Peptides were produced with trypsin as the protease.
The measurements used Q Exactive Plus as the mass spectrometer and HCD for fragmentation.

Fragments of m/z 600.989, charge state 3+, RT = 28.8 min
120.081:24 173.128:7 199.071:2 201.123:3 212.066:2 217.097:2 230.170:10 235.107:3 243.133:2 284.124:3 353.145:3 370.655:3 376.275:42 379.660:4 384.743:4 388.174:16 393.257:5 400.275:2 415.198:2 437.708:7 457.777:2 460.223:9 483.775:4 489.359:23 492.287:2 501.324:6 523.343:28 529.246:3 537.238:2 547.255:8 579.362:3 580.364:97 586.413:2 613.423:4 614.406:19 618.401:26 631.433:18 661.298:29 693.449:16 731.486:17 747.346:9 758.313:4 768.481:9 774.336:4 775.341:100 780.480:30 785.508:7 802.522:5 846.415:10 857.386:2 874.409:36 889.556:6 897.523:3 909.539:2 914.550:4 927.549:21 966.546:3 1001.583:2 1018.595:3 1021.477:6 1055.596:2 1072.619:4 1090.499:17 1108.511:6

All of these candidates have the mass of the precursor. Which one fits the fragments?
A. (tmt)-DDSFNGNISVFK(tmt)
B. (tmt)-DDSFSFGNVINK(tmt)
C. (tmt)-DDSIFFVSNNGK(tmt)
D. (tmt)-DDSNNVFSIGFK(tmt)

Final answer: D, (tmt)-DDSNNVFSIGFK(tmt). In terms of matched b and y ions, the counts are 4 for A, 3 for B, 3 for C and 13 for D.

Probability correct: 0.99
Matched peaks:
120.081	imm. F
173.128	int. SI-CO
201.123	int. SI
217.097	int. FS-H2O
230.170	tag ion
235.107	int. FS
376.275	y1
460.223	b2
523.343	y2
529.246	b3-H2O
547.255	b3
580.364	y3
661.298	b4
693.449	y4
747.346	a5
758.313	b5-NH3
775.341	b5
780.480	y5
846.415	a6
857.386	b6-NH3
874.409	b6
909.539	y6-H2O
927.549	y6
1021.477	b7
1090.499	b8-H2O
1108.511	b8